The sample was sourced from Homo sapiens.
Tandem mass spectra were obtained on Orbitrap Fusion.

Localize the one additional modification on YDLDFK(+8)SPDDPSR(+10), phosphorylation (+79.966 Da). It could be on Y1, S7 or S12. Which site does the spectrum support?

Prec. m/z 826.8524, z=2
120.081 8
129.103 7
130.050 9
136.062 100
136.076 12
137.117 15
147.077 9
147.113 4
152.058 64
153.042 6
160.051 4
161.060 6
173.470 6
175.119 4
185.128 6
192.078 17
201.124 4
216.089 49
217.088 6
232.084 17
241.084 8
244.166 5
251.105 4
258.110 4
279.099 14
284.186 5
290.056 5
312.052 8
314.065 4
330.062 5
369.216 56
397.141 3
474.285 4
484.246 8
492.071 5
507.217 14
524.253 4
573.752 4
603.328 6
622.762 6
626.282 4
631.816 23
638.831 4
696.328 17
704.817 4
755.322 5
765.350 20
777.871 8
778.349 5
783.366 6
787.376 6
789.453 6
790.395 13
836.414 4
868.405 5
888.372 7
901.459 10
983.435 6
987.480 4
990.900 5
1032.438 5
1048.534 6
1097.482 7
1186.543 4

The position is S7, as in YDLDFK(+8)S(ph)PDDPSR(+10). Agreement with y3 at 369.216 and y4 at 484.246 is found for S7 but not for S12. Looking at b2 at 279.099, b4 at 507.217 and b6 at 790.395, the match is with S7, not with Y1.

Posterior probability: 99%
Marked peaks: 120.08 [imm(F)], 136.08 [imm(Y)], 185.13 [y1], 251.11 [a2], 279.10 [b2], 369.22 [y3], 484.25 [y4], 507.22 [b4], 573.75 [y9^2], 622.76 [y10-NH3^2], 638.83 [y11-H3PO4^2], 696.33 [y6], 765.35 [y7-H3PO4], 777.87 [p-H3PO4^2], 790.40 [b6], 901.46 [y8-H3PO4], 1048.53 [y9-H3PO4], 1186.54 [b10-H3PO4]